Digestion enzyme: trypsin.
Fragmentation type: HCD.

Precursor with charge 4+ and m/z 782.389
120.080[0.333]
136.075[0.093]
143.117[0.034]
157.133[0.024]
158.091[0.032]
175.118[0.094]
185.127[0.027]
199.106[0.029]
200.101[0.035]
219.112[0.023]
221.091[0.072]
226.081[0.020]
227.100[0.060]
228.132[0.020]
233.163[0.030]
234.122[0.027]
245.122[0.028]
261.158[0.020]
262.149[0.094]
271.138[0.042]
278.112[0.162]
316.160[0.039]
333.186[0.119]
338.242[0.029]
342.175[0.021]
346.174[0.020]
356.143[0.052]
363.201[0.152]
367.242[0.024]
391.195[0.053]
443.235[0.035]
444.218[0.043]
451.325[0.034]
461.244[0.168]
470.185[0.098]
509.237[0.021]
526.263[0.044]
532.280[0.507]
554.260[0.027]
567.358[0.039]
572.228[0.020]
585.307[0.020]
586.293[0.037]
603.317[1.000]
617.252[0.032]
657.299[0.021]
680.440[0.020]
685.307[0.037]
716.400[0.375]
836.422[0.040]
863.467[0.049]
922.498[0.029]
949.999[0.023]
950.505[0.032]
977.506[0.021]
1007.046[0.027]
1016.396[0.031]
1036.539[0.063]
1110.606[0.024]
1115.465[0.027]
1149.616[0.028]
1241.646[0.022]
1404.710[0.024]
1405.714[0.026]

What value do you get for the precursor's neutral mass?
Neutral mass = 4 × (m/z − 1.00728) = 3125.527 Da.

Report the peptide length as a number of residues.
Residues: 28.

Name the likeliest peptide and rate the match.
YGGIYMDTDVISIRPIPEENFLAAQASR (confidence 99%)

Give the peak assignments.
175.118 -> y1, 262.149 -> y2, 333.186 -> y3, 461.244 -> y4, 532.280 -> y5, 603.317 -> y6, 716.400 -> y7, 863.467 -> y8, 977.506 -> y9, 949.999 -> y17^2+, 221.091 -> b2, 278.112 -> b3, 391.195 -> b4, 554.260 -> b5, 1016.396 -> b9, 1115.465 -> b10, 158.091 -> y1-17, 245.122 -> y2-17, 316.160 -> y3-17, 443.235 -> y4-18, 444.218 -> y4-17, 585.307 -> y6-18, 586.293 -> y6-17, 363.201 -> a4, 526.263 -> a5, 157.133 -> internal LA-28, 185.127 -> internal LA, 199.106 -> internal PE-28, 200.101 -> internal AQ, 227.100 -> internal PE, 228.132 -> internal GGI, 233.163 -> internal FL-28, 261.158 -> internal FL, 271.138 -> internal AAQ, 342.175 -> internal AAQA, 356.143 -> internal PEE, 367.242 -> internal IRP, 470.185 -> internal PEEN, 617.252 -> internal PEENF, 120.080 -> F immonium, 136.075 -> Y immonium, 950.505 -> y17^2+ isotope

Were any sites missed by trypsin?
None present.

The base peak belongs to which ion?
m/z 603.317 is assigned as y6, that is, the last 6 residues (AAQASR), charge 1+.